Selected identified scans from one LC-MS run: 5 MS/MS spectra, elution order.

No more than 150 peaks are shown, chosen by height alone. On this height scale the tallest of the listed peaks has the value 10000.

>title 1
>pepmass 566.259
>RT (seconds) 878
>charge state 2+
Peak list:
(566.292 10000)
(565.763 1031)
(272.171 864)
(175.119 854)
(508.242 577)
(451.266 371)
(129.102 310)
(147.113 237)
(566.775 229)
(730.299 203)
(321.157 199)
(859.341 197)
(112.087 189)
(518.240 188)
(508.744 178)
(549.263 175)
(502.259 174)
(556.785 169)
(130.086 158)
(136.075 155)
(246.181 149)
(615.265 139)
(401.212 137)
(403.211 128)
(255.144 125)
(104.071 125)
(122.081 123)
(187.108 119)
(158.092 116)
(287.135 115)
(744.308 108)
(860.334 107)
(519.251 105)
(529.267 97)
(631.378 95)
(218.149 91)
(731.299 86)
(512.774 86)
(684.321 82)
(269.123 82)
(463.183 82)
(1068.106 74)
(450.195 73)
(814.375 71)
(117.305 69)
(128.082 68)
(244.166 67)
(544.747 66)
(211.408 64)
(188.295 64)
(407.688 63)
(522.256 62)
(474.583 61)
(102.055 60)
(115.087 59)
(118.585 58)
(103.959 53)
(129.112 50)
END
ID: DVRDEDEPR with an M+1 precursor - 0.99
Organism: Marchantia polymorpha
Peak identities:
- 175.119: y1 +R
- 272.171: y2 +P
- 401.212: y3 +E
- 508.242: y8++
- 730.299: b6
- 859.341: b7 +E
- 158.092: y1-NH3
- 255.144: y2-NH3
- 450.195: y7-NH3++
- 187.108: a2
- 102.055: E immonium
- 112.087: R-NH3 immonium
- 129.112: R immonium
- 508.744: y8++ M+1
- 731.299: b6 M+1

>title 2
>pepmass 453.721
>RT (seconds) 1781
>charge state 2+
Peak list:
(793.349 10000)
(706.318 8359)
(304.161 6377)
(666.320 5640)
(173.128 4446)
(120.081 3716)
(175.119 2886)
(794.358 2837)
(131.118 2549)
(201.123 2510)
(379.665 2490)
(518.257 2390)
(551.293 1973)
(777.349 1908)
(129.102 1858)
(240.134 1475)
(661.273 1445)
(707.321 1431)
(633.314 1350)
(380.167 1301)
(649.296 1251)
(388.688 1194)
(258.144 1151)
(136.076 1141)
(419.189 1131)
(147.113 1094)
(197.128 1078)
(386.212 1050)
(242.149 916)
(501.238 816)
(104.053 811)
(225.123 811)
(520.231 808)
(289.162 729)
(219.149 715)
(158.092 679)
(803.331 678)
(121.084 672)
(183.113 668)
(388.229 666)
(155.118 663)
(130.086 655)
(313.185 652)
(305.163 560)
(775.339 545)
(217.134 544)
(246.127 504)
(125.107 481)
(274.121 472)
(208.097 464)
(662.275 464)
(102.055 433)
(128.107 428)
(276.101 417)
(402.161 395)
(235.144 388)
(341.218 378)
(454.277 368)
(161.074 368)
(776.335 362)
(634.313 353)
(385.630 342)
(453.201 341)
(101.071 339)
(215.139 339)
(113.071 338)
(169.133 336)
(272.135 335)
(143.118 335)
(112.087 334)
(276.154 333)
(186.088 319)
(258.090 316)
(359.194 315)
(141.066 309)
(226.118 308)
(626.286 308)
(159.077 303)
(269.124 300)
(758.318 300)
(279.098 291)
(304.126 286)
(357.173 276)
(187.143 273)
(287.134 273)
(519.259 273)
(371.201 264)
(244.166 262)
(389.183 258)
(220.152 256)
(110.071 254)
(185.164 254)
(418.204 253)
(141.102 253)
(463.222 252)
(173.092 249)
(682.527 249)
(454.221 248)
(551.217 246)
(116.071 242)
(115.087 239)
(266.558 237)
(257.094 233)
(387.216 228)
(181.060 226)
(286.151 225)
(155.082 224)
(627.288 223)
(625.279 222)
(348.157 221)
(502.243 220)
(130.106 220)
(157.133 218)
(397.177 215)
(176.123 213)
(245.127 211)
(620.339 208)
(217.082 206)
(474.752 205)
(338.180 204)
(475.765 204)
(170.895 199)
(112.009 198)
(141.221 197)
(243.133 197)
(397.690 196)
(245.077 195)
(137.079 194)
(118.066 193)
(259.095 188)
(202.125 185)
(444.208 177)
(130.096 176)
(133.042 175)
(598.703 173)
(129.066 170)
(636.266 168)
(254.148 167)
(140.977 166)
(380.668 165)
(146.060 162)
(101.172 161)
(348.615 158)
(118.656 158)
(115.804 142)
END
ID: LSGMVDER - 0.99
Peak identities:
- 175.119: y1 +R
- 304.161: y2 +E
- 419.189: y3 +D
- 518.257: y4 +V
- 649.296: y5 +M
- 706.318: y6 +G
- 793.349: y7 +S
- 397.177: y7++
- 201.123: b2 +LS
- 258.144: b3 +G
- 389.183: b4 +M
- 158.092: y1-NH3
- 286.151: y2-H2O
- 287.134: y2-NH3
- 402.161: y3-NH3
- 775.339: y7-H2O
- 183.113: b2-H2O
- 240.134: b3-H2O
- 173.128: a2
- 217.082: internal DE-CO
- 245.077: internal DE
- 258.090: internal SGM-H2O
- 276.101: internal SGM
- 102.055: E immonium
- 104.053: M immonium
- 112.087: R-NH3 immonium
- 176.123: y1 M+1
- 202.125: b2 M+1
- 305.163: y2 M+1
- 519.259: y4 M+1
- 707.321: y6 M+1
- 794.358: y7 M+1

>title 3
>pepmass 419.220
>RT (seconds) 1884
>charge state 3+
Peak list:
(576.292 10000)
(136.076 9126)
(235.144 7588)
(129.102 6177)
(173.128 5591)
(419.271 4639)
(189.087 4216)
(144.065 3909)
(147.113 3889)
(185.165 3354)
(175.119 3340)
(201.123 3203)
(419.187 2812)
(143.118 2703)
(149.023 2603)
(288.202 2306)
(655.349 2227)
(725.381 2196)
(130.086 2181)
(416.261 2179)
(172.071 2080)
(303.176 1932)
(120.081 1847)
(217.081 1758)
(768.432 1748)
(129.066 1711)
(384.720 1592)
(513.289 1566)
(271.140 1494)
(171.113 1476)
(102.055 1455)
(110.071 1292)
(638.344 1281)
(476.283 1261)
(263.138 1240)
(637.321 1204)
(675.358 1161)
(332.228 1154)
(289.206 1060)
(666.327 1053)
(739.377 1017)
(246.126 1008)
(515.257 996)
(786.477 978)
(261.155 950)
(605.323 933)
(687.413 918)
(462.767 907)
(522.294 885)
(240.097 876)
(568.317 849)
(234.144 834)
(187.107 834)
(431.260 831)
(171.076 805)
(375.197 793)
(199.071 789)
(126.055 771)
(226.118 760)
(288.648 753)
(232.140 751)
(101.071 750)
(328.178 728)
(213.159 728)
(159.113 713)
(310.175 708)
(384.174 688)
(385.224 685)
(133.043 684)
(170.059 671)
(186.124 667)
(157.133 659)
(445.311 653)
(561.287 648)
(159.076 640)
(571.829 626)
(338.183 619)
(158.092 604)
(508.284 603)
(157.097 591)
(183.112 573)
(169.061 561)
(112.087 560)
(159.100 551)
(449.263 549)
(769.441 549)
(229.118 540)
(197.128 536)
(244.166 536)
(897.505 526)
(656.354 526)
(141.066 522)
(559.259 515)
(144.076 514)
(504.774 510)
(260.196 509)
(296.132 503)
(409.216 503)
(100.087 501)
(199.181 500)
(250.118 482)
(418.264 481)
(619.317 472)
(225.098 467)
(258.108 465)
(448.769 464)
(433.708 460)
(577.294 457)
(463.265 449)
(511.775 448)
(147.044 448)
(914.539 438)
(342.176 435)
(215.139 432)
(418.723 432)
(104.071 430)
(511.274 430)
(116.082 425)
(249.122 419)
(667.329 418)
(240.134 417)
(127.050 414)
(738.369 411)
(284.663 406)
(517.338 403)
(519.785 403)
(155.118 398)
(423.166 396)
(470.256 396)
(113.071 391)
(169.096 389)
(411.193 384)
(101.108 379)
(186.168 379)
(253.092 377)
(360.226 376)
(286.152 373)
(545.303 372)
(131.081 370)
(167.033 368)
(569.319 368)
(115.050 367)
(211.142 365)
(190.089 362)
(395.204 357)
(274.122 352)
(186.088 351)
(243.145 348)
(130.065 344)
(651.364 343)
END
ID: DTNGVISHAVNK with an M+1 precursor - 0.98
Organism: Marchantia polymorpha
Peak identities:
- 147.113: y1 +K
- 261.155: y2 +N
- 131.081: y2++
- 360.226: y3 +V
- 431.260: y4 +A
- 568.317: y5 +H
- 284.663: y5++
- 655.349: y6 +S
- 328.178: y6++
- 768.432: y7 +I
- 384.720: y7++
- 462.767: y9++ +GV
- 519.785: y10++ +N
- 217.081: b2 +DT
- 129.102: y1-H2O
- 130.086: y1-NH3
- 243.145: y2-H2O
- 511.274: y10-NH3++
- 199.071: b2-H2O
- 189.087: a2
- 101.108: K immonium
- 110.071: H immonium
- 190.089: a2 M+1
- 385.224: y7++ M+1
- 463.265: y9++ M+1
- 511.775: y10-NH3++ M+1
- 569.319: y5 M+1
- 656.354: y6 M+1
- 769.441: y7 M+1

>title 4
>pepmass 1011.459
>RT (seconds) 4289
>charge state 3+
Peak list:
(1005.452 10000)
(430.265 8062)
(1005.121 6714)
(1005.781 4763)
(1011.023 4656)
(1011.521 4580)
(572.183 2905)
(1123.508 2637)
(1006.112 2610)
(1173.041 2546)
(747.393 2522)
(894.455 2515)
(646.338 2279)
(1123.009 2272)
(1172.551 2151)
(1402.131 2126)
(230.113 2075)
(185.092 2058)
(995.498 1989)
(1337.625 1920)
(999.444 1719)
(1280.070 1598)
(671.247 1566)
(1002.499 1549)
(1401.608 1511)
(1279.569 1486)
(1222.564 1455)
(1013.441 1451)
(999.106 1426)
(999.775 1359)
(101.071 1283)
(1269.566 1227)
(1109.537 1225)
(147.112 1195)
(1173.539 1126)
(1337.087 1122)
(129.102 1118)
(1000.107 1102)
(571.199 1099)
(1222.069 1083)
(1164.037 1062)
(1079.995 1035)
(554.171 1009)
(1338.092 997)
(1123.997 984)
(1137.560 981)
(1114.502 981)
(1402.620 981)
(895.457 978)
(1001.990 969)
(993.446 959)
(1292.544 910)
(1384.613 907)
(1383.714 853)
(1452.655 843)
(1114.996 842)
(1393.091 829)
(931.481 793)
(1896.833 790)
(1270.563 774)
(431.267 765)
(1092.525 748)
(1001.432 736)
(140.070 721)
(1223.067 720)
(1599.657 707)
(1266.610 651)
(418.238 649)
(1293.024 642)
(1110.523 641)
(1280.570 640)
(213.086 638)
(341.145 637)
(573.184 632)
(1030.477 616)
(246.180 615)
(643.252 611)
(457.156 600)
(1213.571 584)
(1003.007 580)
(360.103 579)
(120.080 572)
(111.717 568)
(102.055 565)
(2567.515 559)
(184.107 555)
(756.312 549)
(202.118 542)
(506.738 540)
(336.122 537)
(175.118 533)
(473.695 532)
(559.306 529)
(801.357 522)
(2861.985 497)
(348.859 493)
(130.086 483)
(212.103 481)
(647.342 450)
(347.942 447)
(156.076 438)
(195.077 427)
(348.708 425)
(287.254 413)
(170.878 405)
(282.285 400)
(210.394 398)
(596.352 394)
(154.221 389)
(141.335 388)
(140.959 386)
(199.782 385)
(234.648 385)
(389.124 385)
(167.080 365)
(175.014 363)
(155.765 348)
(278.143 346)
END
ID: QTEDDVVSRPSFASENC(+57.02)NTFTSEPSVK with an M+1 precursor - 0.99
Organism: Marchantia polymorpha
Peak identities:
- 147.112: y1 +K
- 246.180: y2 +V
- 430.265: y4 +PS
- 559.306: y5 +E
- 646.338: y6 +S
- 747.393: y7 +T
- 894.455: y8 +F
- 995.498: y9 +T
- 1109.537: y10 +N
- 1269.566: y11 +C(+57.02)
- 1599.657: y14 +SEN
- 1001.432: y18++
- 1123.009: y20++ +SR
- 1172.551: y21++ +V
- 1222.069: y22++ +V
- 1279.569: y23++ +D
- 1337.087: y24++ +D
- 1401.608: y25++ +E
- 230.113: b2 +QT
- 1030.477: b9
- 129.102: y1-H2O
- 130.086: y1-NH3
- 1092.525: y10-NH3
- 1114.502: y20-NH3++
- 1164.037: y21-NH3++
- 1213.571: y22-NH3++
- 1393.091: y25-NH3++
- 212.103: b2-H2O
- 213.086: b2-NH3
- 341.145: b3-H2O
- 457.156: b4-NH3
- 571.199: b5-H2O
- 572.183: b5-NH3
- 671.247: b6-NH3
- 1013.441: b9-NH3
- 506.738: b9-H2O++
- 1110.523: b10-NH3
- 1292.544: b23-H2O++
- 1293.024: b23-NH3++
- 1384.613: b25-H2O++
- 101.071: a1
- 202.118: a2
- 1005.121: precursor-H2O+++
- 167.080: internal PS-H2O
- 185.092: internal PS
- 360.103: internal EDD
- 389.124: internal NC(+57.02)N
- 102.055: E immonium
- 120.080: F immonium
- 431.267: y4 M+1
- 573.184: b5-NH3 M+1
- 647.342: y6 M+1
- 895.457: y8 M+1
- 1005.452: precursor-H2O+++ M+1
- 1005.781: precursor-H2O+++ M+2
- 1006.112: precursor-H2O+++ M+3
- 1114.996: y20-NH3++ M+1
- 1123.508: y20++ M+1
- 1222.564: y22++ M+1
- 1223.067: y22++ M+2
- 1270.563: y11 M+1
- 1280.070: y23++ M+1
- 1280.570: y23++ M+2

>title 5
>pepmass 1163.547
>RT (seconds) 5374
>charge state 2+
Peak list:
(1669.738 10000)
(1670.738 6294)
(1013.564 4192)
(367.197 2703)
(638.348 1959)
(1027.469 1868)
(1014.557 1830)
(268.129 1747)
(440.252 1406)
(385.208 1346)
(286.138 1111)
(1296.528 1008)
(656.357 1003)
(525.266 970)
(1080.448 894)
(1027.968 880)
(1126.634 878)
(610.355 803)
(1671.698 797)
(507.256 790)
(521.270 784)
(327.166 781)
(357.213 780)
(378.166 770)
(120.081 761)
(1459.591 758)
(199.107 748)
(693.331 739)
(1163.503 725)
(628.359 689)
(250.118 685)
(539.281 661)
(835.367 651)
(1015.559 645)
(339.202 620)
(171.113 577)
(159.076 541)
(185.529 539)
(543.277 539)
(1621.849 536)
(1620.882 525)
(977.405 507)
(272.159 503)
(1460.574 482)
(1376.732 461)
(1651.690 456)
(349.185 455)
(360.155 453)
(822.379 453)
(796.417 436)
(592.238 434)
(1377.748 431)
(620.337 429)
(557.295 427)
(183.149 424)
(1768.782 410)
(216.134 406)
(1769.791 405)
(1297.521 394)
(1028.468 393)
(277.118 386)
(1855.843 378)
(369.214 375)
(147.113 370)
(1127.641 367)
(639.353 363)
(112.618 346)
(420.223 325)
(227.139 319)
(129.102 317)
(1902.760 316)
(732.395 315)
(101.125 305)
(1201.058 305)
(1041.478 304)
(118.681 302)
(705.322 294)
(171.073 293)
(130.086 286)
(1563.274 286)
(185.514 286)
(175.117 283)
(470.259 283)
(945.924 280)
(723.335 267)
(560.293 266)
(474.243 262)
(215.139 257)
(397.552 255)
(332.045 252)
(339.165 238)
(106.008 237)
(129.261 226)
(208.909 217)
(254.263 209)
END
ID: SALPTSVPLYTDEEEWSSWK with an M+1 precursor - 0.99
Peak identities:
- 147.113: y1 +K
- 420.223: y3 +SW
- 507.256: y4 +S
- 693.331: y5 +W
- 822.379: y6 +E
- 1080.448: y8 +EE
- 1296.528: y10 +TD
- 1459.591: y11 +Y
- 1669.738: y13 +PL
- 835.367: y13++
- 1768.782: y14 +V
- 1855.843: y15 +S
- 1027.469: y17++ +PT
- 159.076: b2 +SA
- 272.159: b3 +L
- 369.214: b4 +P
- 470.259: b5 +T
- 557.295: b6 +S
- 656.357: b7 +V
- 129.102: y1-H2O
- 130.086: y1-NH3
- 1651.690: y13-H2O
- 539.281: b6-H2O
- 638.348: b7-H2O
- 268.129: internal PTS-H2O
- 286.138: internal PTS
- 385.208: internal PTSV
- 639.353: b7-H2O M+1
- 1027.968: y17++ M+1
- 1028.468: y17++ M+2
- 1297.521: y10 M+1
- 1670.738: y13 M+1
- 1769.791: y14 M+1

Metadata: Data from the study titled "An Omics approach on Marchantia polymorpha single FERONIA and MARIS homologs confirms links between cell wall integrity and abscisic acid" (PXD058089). Biological source: Marchantia polymorpha. Recorded for this sample: run type: fraction series; material: thallus with rhizoids; pooled conditions: Tak-1, Tak-2, Mpfer-1, Mpmri-1; extract: strong cation exchange fractionation; fraction: SCX fraction 6. The sample was digested using trypsin. The instrument was Q Exactive Plus, and the fragmentation method was HCD.